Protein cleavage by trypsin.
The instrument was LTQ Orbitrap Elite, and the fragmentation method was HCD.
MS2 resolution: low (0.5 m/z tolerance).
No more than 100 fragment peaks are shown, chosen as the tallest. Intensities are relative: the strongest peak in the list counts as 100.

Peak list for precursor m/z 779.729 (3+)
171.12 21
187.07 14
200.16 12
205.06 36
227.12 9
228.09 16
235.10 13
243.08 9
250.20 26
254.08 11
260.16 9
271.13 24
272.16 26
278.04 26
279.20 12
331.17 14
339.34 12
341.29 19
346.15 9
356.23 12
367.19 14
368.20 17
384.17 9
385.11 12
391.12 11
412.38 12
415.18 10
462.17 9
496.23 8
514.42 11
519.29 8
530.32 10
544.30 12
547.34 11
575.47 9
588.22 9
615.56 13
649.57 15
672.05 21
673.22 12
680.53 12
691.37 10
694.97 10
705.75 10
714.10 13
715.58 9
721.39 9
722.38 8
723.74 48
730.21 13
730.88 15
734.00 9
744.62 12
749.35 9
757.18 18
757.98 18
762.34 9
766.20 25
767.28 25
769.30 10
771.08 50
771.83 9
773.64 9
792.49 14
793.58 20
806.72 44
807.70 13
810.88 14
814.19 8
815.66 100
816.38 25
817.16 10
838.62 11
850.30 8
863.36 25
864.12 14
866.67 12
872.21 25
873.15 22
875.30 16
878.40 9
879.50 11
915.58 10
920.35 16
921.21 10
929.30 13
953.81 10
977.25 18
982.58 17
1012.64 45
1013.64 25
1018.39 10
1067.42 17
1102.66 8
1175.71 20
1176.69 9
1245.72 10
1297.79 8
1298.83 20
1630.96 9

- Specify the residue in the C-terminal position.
  D = aspartate.

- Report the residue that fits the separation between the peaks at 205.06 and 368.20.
  The step is 163.14; tyrosine (Y) has residue mass 163.06 and matches it.

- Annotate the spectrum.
  205.06: y2+ +AD
368.20: y3+ +Y
773.64: y14++
171.12: b2+ +VA
272.16: b3+ +T
385.11: b4+ +I
514.42: b5+ +E
792.49: b7+ +YD
723.74: b13++
815.66: b15++ +IA
872.21: b16++ +L
1067.42: b19++ +LNY
1102.66: b20++ +A
187.07: y2-H2O+
691.37: y6-NH3+
762.34: y7-NH3+
254.08: b3-H2O+
367.19: b4-H2O+
496.23: b5-H2O+
771.08: b14-H2O++
806.72: b15-H2O++

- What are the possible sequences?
  VATIEYDPNRTANIALLNYAD
Confidence: high, 99%